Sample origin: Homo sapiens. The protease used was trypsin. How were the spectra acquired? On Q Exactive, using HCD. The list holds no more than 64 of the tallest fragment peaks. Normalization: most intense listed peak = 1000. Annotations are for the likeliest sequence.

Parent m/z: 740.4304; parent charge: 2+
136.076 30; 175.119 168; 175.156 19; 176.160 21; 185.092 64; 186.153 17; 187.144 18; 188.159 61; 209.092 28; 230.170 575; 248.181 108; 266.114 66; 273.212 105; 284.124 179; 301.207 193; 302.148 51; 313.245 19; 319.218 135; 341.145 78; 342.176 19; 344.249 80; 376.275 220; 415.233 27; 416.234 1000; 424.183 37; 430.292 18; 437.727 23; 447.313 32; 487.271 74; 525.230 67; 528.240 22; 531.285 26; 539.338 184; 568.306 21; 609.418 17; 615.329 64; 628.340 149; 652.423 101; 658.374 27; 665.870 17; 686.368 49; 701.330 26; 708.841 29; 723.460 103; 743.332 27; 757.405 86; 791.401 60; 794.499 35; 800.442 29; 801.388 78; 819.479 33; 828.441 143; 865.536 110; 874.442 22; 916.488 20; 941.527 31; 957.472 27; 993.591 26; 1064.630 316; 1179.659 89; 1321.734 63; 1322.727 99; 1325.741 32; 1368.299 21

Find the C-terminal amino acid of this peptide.
Lysine (K)

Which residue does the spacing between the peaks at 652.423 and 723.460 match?
Spacing 71.037 -> alanine (A), residue mass 71.037.

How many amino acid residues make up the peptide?
Number of residues: 10.

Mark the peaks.
376.275 y1 +K[TMT6plex]
539.338 y2 +Y
652.423 y3 +L
723.460 y4 +A
794.499 y5 +A
865.536 y6 +A
993.591 y7 +Q
1064.630 y8 +A
1179.659 y9 +N[Deamidated]
301.207 b1 +[TMT6plex]-A
416.234 b2 +N[Deamidated]
487.271 b3 +A
615.329 b4 +Q
686.368 b5 +A
757.405 b6 +A
828.441 b7 +A
941.527 b8 +L
273.212 a1
658.374 a5
800.442 a7
342.176 int AQAA
136.076 imm. Y
230.170 cleaved tag

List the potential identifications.
[TMT6plex]-AN[Deamidated]AQAAALYK[TMT6plex], probability 99%